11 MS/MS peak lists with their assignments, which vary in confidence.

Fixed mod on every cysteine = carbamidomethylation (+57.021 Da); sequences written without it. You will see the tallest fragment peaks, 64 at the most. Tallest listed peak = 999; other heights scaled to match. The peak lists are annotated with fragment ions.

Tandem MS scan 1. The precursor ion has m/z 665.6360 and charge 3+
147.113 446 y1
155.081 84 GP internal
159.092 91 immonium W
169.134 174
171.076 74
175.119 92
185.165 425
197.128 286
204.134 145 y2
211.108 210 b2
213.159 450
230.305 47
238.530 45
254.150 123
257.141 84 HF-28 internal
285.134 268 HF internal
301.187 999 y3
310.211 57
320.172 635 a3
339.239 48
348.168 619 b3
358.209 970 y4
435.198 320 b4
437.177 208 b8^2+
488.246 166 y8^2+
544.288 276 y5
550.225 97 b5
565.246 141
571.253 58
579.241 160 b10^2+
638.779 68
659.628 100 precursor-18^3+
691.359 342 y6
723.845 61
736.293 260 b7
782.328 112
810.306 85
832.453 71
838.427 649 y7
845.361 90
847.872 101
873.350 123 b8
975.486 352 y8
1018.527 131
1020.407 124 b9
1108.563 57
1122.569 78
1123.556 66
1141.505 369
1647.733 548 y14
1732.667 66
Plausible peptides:
  IN(-nh3)HSDGEHFHFFWGPGK [0.70]

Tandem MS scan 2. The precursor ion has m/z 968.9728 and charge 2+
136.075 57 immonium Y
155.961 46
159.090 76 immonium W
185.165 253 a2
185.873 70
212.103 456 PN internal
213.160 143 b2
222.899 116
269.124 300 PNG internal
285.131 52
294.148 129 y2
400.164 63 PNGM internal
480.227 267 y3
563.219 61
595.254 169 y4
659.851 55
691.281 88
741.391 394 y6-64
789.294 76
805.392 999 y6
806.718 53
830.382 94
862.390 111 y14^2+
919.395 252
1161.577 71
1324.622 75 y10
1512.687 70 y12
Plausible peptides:
  VLPNGMYQDIPIDWM(ox)K selected as M+1 [0.99]
Protein: DNA-directed RNA polymerase subunit Rpo6 (rpoK, A0A060HNC6)
Protein positions: 122-137

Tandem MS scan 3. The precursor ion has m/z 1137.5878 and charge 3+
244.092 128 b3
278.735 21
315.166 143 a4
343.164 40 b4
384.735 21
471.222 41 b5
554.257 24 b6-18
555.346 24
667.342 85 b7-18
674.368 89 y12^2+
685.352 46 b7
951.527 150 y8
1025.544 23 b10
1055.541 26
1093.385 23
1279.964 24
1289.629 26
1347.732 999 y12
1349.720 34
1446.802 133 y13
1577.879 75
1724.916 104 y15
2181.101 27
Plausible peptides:
  AGDVQTILNLMTDDVVFMVPGLEPFGKEVFK selected as M+1 [0.90]
Protein: Putative ketosteroid isomerase-like protein (NVIE_001080, A0A060HFZ1)
Protein positions: 26-56

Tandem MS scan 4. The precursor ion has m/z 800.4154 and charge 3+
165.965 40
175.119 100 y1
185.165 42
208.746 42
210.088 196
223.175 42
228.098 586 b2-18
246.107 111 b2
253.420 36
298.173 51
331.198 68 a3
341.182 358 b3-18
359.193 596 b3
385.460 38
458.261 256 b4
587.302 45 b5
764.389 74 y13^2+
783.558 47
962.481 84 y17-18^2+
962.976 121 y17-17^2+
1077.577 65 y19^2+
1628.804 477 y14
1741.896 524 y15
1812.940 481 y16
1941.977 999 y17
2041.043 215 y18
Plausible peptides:
  (carb)-TTLVEAITGVWTSAHSEELRR [0.40]

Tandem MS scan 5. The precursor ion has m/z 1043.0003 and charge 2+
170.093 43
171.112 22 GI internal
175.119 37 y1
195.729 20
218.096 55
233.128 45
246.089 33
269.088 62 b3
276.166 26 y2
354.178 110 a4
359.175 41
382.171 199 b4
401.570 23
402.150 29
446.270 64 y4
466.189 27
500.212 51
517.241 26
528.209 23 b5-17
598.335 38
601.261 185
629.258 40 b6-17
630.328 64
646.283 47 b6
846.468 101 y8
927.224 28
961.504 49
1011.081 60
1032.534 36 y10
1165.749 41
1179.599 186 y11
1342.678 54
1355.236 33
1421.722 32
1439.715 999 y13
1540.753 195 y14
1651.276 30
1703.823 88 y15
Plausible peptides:
  N(-nh3)GNIYTPYFADSALEGITR [0.35]
  NGN(-nh3)IYTPYFADSALEGITR [0.35]
Localization is not certain.

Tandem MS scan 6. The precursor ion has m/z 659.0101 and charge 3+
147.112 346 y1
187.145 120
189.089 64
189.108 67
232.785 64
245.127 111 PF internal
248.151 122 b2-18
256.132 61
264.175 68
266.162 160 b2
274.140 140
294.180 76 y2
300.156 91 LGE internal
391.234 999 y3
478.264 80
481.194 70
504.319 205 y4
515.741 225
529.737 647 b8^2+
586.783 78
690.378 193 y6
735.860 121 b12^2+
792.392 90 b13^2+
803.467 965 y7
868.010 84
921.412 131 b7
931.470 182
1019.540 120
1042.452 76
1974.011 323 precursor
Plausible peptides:
  HKEYFSEHILGELPFK selected as M+1 [0.99]
Protein: Putative transcriptional regulator, ArsR family (NVIE_008490, A0A060HEH3)
Protein positions: 99-114

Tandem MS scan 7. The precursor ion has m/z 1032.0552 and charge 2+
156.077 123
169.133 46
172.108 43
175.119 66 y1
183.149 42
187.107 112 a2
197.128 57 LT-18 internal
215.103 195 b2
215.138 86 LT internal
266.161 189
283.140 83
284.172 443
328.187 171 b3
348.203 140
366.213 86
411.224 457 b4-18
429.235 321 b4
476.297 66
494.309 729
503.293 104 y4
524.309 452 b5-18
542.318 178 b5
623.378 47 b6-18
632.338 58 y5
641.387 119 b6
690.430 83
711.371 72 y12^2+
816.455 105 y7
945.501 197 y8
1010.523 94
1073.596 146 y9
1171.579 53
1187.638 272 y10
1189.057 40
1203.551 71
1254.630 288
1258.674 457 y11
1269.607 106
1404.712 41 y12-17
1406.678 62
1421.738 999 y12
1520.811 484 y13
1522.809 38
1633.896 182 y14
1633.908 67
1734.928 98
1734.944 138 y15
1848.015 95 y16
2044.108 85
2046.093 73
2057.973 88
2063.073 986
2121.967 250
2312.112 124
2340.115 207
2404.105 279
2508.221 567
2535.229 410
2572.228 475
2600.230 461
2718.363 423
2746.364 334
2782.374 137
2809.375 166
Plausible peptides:
  DVLTLVYANKEALENTIR selected as M+1 [0.90]
Protein: phosphoribosyl-AMP cyclohydrolase (hisI, A0A060HLE3)
Protein positions: 29-46

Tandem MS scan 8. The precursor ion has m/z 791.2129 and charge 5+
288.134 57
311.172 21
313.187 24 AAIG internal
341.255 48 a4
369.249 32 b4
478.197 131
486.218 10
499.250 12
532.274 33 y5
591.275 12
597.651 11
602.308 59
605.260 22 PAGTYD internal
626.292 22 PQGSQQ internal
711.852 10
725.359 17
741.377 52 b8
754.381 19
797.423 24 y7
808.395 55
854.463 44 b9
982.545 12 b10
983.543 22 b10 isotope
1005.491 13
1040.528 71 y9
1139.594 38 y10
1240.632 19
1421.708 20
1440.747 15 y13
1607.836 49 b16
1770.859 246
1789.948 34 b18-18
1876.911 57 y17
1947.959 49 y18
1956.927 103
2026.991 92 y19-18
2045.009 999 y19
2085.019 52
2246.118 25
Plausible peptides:
  IAAIGGEELKPQGSQQVTVPAGTYDTTVVGWHKGVDNK selected as M+1 [0.90]
Protein: Uncharacterized protein (NVIE_027290, A0A060HPE4)
Protein positions: 241-278

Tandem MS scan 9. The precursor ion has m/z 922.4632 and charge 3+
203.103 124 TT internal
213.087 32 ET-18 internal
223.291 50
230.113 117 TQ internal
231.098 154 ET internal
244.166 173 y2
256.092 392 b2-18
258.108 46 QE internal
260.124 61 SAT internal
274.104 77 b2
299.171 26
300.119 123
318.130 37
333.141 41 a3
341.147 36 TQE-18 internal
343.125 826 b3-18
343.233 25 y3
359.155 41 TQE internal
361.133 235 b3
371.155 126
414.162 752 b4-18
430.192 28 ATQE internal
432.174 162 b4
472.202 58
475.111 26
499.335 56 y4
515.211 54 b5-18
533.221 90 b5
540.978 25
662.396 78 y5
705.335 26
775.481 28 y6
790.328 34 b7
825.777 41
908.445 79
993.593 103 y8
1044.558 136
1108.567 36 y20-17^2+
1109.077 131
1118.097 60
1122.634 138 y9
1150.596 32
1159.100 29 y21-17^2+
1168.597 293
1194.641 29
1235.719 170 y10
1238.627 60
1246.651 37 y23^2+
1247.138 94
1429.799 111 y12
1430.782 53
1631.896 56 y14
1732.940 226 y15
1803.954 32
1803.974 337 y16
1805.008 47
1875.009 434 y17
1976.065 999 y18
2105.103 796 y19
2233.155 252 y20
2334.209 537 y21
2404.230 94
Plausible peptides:
  (carb)-TESATQETAATTTGHLEAFLYRVPK [0.90]
Mass error: +0.4 ppm
Protein: DUF1428 domain-containing protein (NVIE_014490, A0A060HK66)
Protein positions: 7-31

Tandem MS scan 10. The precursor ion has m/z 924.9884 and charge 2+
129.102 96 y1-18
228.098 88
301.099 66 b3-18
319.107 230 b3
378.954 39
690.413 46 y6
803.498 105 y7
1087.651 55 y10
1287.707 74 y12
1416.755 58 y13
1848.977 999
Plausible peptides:
  GCTLEEANAVLEGTKKK selected as M+1 [0.90]
Protein: Multifunctional fusion protein (rpoA, A0A060HJ87)
Protein positions: 1101-1117

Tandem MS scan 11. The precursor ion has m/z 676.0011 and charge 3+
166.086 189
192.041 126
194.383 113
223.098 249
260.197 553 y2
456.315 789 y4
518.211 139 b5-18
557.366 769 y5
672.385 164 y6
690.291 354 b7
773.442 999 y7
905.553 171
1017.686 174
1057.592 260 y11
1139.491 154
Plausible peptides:
  VM(ox)ASMPGMFGGGLTDTPVIK selected as M+1 [0.40]
  VMASM(ox)PGMFGGGLTDTPVIK selected as M+1 [0.40]
  VMASMPGM(ox)FGGGLTDTPVIK selected as M+1 [0.10]
Localization is not certain.
Protein: Arcadin 1 domain-containing protein (NVIE_006480, A0A060HNT5)
Protein positions: 59-78

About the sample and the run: Taxon: Nitrososphaera viennensis EN76. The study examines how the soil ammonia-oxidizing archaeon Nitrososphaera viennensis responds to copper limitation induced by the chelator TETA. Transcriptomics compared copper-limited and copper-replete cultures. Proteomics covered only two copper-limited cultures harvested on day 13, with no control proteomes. For digestion, trypsin was used. Mass spectrometer: Q Exactive Plus. The peak lists were processed by MaxQuant, which moves fragments of known charge to their 1+ m/z.